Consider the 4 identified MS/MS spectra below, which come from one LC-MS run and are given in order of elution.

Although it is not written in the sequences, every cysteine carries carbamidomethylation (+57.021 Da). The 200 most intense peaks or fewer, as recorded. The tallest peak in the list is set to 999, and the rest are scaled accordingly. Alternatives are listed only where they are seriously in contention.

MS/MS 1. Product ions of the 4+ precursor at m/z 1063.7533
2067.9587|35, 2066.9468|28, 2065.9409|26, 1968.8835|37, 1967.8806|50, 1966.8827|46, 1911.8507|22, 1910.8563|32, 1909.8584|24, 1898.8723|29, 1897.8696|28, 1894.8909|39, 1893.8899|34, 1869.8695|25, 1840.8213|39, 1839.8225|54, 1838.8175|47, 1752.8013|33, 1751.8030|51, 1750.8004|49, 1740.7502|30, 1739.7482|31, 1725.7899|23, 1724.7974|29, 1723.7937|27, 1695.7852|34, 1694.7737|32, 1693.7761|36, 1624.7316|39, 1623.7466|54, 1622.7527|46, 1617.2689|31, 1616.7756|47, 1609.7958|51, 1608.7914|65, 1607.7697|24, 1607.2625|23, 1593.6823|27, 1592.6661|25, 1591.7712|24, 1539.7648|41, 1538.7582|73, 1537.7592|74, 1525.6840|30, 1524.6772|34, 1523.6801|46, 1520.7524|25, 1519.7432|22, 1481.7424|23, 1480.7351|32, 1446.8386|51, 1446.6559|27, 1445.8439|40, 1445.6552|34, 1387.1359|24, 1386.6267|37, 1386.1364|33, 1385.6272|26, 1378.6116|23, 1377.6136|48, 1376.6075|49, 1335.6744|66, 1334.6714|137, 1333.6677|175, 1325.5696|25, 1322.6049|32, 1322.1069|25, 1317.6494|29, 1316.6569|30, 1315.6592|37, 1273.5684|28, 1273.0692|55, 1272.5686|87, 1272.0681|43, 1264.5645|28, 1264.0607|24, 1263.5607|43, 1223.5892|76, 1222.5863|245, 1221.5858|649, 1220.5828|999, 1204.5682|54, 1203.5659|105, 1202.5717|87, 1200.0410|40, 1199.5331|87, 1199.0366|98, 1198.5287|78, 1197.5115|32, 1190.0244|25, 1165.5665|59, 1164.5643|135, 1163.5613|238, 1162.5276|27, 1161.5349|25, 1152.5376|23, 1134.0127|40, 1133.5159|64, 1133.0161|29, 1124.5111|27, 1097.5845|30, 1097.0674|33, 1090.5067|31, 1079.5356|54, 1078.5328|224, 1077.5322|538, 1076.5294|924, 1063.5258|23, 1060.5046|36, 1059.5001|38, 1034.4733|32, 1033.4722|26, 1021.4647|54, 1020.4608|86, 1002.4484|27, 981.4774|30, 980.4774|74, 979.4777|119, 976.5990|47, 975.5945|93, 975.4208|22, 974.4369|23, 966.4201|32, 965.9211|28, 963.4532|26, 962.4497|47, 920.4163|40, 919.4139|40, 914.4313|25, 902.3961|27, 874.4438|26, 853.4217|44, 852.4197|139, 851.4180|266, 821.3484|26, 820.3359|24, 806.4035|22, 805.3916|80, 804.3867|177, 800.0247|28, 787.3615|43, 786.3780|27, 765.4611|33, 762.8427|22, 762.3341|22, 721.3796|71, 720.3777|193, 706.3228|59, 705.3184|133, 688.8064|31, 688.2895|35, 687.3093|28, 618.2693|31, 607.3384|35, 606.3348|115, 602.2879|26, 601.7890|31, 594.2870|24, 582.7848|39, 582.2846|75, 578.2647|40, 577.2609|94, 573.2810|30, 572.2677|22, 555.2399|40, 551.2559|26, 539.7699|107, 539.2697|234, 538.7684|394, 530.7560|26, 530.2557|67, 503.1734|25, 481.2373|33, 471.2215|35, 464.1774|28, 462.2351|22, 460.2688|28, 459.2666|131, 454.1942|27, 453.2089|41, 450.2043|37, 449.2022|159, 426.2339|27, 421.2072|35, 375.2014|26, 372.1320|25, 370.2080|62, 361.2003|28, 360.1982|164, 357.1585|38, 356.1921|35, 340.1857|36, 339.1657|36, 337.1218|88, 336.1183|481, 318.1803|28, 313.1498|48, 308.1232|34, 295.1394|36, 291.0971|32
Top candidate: DGYIQQVDTPTNLYERPCNMFVAGFIGSPQMNFVNAR isolated at M+2
Probability correct: 99%
Bond coverage: 24 of 36
Organism: Acetivibrio thermocellus
Annotation:
y3	360.1982
y4	459.2666
y5	606.3348
y6	720.3777
y7	851.4180
y8	979.4777
y9	1076.5294
y9(2+)	538.7684
y10	1163.5613
y10(2+)	582.2846
y11	1220.5828
y12	1333.6677
y13	1480.7351
y14	1537.7592
y15	1608.7914
y30(2+)	1723.7937
b3	336.1183
b4	449.2022
b5	577.2609
b6	705.3184
b7	804.3867
b8	919.4139
b9	1020.4608
b16	1893.8899
b19(2+)	1133.0161
b20(2+)	1198.5287
b21(2+)	1272.0681
b24(2+)	1385.6272
y8-NH3	962.4497
y9-NH3	1059.5001
y9-NH3(2+)	530.2557
y10-H2O(2+)	573.2810
y11-H2O	1202.5717
y11-NH3	1203.5659
y11-H2O(2+)	601.7890
y12-H2O	1315.6592
y14-H2O	1519.7432
y15-NH3	1591.7712
y28-NH3(2+)	1607.2625
b6-H2O	687.3093
b6-NH3	688.2895
b7-H2O	786.3780
b7-NH3	787.3615
b8-NH3	902.3961
b9-H2O	1002.4484
b20-NH3(2+)	1190.0244
b21-NH3(2+)	1263.5607
a3	308.1232
a4	421.2072
internal PTN-H2O	295.1394
internal PTN	313.1498
internal FVA	318.1803
internal QQV	356.1921
internal PQM	357.1585
internal IQQ	370.2080
internal PCN	372.1320
internal FVAG	375.2014
internal PTNL	426.2339
internal GYIQ	462.2351
internal QQVD	471.2215
internal PCNM	503.1734
internal PQMNF	618.2693
b3 M+1	337.1218
y3 M+1	361.2003
b4 M+1	450.2043
y4 M+1	460.2688
y9-NH3(2+) M+1	530.7560
y9(2+) M+1	539.2697
y9(2+) M+2	539.7699
b5 M+1	578.2647
y10(2+) M+1	582.7848
y11-H2O(2+) M+1	602.2879
y5 M+1	607.3384
b6 M+1	706.3228
y6 M+1	721.3796
b7 M+1	805.3916
y7 M+1	852.4197
y7 M+2	853.4217
b8 M+1	920.4163
y8-NH3 M+1	963.4532
y8 M+1	980.4774
y8 M+2	981.4774
b9 M+1	1021.4647
y9-NH3 M+1	1060.5046
y9 M+1	1077.5322
y9 M+2	1078.5328
y9 M+3	1079.5356
b19(2+) M+1	1133.5159
b19(2+) M+2	1134.0127
y10 M+1	1164.5643
y10 M+2	1165.5665
b20(2+) M+1	1199.0366
b20(2+) M+2	1199.5331
b20(2+) M+3	1200.0410
y11-NH3 M+1	1204.5682
y11 M+1	1221.5858
y11 M+2	1222.5863
y11 M+3	1223.5892
b21-NH3(2+) M+1	1264.0607
b21-NH3(2+) M+2	1264.5645
b21(2+) M+1	1272.5686
b21(2+) M+2	1273.0692
b21(2+) M+3	1273.5684
y12-H2O M+1	1316.6569
y12-H2O M+2	1317.6494
y12 M+1	1334.6714
y12 M+2	1335.6744
b24(2+) M+1	1386.1364
b24(2+) M+2	1386.6267
b24(2+) M+3	1387.1359
y13 M+1	1481.7424
y14-H2O M+1	1520.7524
y14 M+1	1538.7582
y14 M+2	1539.7648
y28-NH3(2+) M+1	1607.7697
y15 M+1	1609.7958
b16 M+1	1894.8909

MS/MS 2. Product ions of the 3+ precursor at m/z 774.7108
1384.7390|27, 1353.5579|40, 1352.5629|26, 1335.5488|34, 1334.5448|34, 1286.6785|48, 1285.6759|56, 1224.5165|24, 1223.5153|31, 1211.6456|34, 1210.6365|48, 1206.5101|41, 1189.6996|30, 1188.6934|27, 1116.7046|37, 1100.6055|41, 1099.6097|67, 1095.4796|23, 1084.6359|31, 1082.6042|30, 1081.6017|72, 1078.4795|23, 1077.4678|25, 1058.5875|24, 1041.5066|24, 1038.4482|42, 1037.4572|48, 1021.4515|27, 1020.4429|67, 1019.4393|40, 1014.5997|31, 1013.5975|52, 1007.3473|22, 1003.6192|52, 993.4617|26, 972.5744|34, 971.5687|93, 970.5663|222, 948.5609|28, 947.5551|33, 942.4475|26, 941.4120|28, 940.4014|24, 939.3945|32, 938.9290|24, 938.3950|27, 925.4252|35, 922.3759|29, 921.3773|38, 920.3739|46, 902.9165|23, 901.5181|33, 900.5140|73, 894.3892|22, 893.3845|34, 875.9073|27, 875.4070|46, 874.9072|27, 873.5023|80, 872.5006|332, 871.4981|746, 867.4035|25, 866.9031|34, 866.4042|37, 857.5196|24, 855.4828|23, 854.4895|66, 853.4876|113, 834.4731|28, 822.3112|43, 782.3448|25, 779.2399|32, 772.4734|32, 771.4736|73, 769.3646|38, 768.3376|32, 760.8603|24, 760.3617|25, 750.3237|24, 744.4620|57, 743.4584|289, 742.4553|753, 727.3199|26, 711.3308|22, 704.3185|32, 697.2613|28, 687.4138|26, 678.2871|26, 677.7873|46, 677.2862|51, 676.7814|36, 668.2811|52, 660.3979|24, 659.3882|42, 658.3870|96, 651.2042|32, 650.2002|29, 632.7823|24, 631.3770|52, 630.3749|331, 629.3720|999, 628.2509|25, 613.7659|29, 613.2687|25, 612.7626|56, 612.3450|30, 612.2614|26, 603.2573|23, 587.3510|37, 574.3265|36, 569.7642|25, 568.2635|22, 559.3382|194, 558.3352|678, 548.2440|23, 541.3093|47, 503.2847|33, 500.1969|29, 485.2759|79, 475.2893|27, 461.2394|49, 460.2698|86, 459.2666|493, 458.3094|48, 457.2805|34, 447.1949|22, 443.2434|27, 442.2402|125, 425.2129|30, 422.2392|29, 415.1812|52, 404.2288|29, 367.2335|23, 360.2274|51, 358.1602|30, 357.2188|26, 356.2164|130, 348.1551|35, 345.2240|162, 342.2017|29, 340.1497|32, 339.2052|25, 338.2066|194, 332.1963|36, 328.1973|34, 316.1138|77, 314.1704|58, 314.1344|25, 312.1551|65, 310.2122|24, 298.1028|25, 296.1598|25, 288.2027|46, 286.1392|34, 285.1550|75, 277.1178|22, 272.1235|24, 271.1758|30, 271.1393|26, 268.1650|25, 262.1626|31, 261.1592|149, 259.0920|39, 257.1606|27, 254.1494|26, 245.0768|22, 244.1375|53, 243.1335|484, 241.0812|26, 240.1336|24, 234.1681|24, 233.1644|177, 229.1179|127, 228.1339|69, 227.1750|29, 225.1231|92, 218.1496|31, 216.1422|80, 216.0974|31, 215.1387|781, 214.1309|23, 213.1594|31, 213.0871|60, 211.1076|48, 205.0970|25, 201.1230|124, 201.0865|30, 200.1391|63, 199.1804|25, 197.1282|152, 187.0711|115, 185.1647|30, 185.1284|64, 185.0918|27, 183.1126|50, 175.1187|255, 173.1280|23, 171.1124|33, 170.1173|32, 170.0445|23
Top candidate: EILFAPDVVGEEVELAVNGLR and an iron(III) ion in place of three protons (+52.911 Da), position not fixed by the fragments
Probability correct: 90%
Organism: Coprothermobacter proteolyticus
Annotation:
y1	175.1187
y2	288.2027
y3	345.2240
y4	459.2666
y5	558.3352
y6	629.3720
y7	742.4553
y8	871.4981
y9	970.5663
y10	1099.6097
y12	1285.6759
y13	1384.7390
y16(2+)	874.9072
b2	243.1335
b3	356.2164
b4	503.2847
b5	574.3265
b9	1037.4572
b11	1223.5153
b12	1352.5629
y2-NH3	271.1758
y3-NH3	328.1973
y4-NH3	442.2402
y5-NH3	541.3093
y6-NH3	612.3450
y8-H2O	853.4876
y10-H2O	1081.6017
y11-H2O	1210.6365
b2-H2O	225.1231
b3-H2O	338.2066
b4-H2O	485.2759
b8-H2O	920.3739
b9-H2O	1019.4393
b12-H2O	1334.5448
a2	215.1387
a4	475.2893
internal AV	171.1124
internal LA	185.1284
internal GE	187.0711
internal IL-CO	199.1804
internal EV-CO	201.1230
internal EV-H2O	211.1076
internal IL	227.1750
internal EV	229.1179
internal LF-CO	233.1644
internal EE-H2O	241.0812
internal EE	259.0920
internal LF	261.1592
internal VNG	271.1393
internal AVN	285.1550
internal VGE	286.1392
internal ELA-H2O	296.1598
internal GEE-H2O	298.1028
internal ELA	314.1704
internal GEE	316.1138
internal LFA	332.1963
internal EEV-H2O	340.1497
internal VEL	342.2017
internal EEV	358.1602
internal VGEE	415.1812
internal PD[Cation:Fe]VVGE	650.2002
a2 M+1	216.1422
internal LF-CO M+1	234.1681
b2 M+1	244.1375
internal LF M+1	262.1626
b3 M+1	357.2188
y4-NH3 M+1	443.2434
y4 M+1	460.2698
y5 M+1	559.3382
y6 M+1	630.3749
y6 M+2	631.3770
y7 M+1	743.4584
y7 M+2	744.4620
y8-H2O M+1	854.4895
y8 M+1	872.5006
y8 M+2	873.5023
y16(2+) M+1	875.4070
y16(2+) M+2	875.9073
b8-H2O M+1	921.3773
b8-H2O M+2	922.3759
y9 M+1	971.5687
y9 M+2	972.5744
y10-H2O M+1	1082.6042
y10 M+1	1100.6055
y11-H2O M+1	1211.6456
b11 M+1	1224.5165
y12 M+1	1286.6785
b12-H2O M+1	1335.5488
b12 M+1	1353.5579

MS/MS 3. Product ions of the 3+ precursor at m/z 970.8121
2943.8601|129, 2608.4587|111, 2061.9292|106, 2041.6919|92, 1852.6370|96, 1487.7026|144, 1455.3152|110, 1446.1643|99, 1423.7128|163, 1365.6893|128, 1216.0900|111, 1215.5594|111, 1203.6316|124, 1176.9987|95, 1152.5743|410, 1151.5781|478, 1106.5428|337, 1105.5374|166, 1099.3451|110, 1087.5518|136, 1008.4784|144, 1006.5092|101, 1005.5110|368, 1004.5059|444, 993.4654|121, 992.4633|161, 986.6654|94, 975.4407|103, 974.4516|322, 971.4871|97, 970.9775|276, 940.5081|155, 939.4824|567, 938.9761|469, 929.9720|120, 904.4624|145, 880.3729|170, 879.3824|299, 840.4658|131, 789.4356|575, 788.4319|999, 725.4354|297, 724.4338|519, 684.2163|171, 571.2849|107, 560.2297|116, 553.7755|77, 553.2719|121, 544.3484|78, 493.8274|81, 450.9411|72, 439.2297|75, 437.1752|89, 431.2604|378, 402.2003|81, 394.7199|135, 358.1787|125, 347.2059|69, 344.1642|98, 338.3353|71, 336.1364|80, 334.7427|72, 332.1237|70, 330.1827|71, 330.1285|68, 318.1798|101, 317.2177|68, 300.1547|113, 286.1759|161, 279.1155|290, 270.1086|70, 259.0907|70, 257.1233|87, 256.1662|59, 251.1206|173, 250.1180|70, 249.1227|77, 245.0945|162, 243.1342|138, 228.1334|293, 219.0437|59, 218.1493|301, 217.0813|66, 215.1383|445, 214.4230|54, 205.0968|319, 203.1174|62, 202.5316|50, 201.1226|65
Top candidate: TLAEEGYDLIFGIGFMFTDPM[Oxidation]INVAK isolated at M+2
Probability correct: 85%
Bond coverage: 11 of 25
Organism: Coprothermobacter proteolyticus
Annotation:
y2	218.1493
y3	317.2177
y4	431.2604
y5	544.3484
y7	788.4319
y7(2+)	394.7199
y9	1004.5059
y10	1151.5781
b2	215.1383
b3	286.1759
b9	992.4633
b10	1105.5374
y2-NH3	201.1226
y7-CH4SO	724.4338
y9-CH4SO	940.5081
y12-CH4SO	1365.6893
b9-H2O	974.4516
internal GIG	228.1334
internal IFG	318.1798
internal AEE	330.1285
internal GFM	336.1364
internal PM[Oxidation]I	358.1787
y7-CH4SO M+1	725.4354
y7 M+1	789.4356
b9 M+1	993.4654
y9 M+1	1005.5110
y9 M+2	1006.5092
b10 M+1	1106.5428
y10 M+1	1152.5743

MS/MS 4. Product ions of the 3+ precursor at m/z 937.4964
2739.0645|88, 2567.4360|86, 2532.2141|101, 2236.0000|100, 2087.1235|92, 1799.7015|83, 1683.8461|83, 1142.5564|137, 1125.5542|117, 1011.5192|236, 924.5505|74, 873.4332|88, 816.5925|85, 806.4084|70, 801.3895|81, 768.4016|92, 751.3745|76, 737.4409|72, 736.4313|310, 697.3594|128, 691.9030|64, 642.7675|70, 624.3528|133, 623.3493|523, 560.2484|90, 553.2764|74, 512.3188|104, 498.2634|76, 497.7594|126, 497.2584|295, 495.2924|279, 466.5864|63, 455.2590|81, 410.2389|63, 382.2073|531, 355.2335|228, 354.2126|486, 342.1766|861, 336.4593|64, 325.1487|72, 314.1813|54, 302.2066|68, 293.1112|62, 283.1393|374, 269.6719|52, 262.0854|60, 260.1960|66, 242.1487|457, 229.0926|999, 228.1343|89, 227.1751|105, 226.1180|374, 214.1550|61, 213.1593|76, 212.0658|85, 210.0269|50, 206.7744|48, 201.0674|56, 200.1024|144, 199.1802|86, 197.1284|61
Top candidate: NNILNQAATAMLAQANM[Oxidation]VPQGVLQLLG isolated at M+1
Probability correct: 85%
Bond coverage: 9 of 26
Organism: Acetivibrio thermocellus
Annotation:
y3	302.2066
y9	924.5505
b2	229.0926
b3	342.1766
b4	455.2590
b6	697.3594
b7	768.4016
b10	1011.5192
b11	1142.5564
b2-NH3	212.0658
b3-NH3	325.1487
b7-NH3	751.3745
a3	314.1813
internal PQG	283.1393
internal LQL	355.2335
internal VPQG	382.2073
internal PQGVL	495.2924
internal PQGVLQ	623.3493
internal PQGVLQ M+1	624.3528

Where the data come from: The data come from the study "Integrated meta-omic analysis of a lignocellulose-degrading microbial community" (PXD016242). Conditions of this sample: organism: SEM1b microbial consortium (Ruminiclostridium thermocellum, Coprothermobacter proteolyticus, Methanothermobacter thermautotrophicus and others); material: cells from culture; medium: spruce cellulose medium; time: 18 h. Peptides were produced with trypsin as the protease. Which instrument and fragmentation? Q Exactive and HCD.